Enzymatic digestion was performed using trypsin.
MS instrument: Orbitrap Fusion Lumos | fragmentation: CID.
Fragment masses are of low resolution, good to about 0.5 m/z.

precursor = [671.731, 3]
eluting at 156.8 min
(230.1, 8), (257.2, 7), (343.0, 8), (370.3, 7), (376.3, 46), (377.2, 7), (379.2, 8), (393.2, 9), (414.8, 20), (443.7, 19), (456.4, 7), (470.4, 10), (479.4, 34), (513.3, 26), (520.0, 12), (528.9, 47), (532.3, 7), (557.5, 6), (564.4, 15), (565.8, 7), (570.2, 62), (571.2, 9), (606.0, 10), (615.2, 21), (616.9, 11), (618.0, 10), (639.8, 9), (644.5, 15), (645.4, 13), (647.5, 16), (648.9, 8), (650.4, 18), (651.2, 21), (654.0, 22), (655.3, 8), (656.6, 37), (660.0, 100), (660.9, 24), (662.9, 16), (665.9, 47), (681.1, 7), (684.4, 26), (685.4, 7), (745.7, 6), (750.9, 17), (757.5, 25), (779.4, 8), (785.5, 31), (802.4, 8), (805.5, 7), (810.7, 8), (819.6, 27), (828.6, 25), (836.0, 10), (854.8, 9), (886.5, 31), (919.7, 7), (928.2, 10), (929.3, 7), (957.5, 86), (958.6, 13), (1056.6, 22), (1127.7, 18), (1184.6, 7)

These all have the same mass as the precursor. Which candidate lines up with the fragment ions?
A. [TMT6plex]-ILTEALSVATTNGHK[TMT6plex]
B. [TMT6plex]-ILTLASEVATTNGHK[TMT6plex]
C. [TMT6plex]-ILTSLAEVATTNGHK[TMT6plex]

Best fit: C
Matching b and y ions: 21 for A, 21 for B and 23 for C.

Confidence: 99%
Peak annotations: 957.5 = y_7 or b_7, 570.2 = y_3, 528.9 = y_8++ or b_8++, 376.3 = y_1, 656.6 = b_11-H2O++, 479.4 = y_7++ or b_7++, 886.5 = y_6, 785.5 = y_5, 819.6 = b_14++, 684.4 = y_4, 513.3 = y_2, 828.6 = b_6, 757.5 = b_5, 1056.6 = y_8 or b_8, 615.2 = b_10++, 1127.7 = b_9, 750.9 = b_13++, 644.5 = b_4, 564.4 = b_9++, 470.4 = b_7-H2O++ or y_7-H2O++, 836.0 = y_14++, 606.0 = b_10-H2O++, 571.2 = y_3 isotope, 343.0 = y_4++, 779.4 = y_13++, 456.4 = b_2, 257.2 = y_2++, 377.2 = y_1 isotope, 557.5 = b_3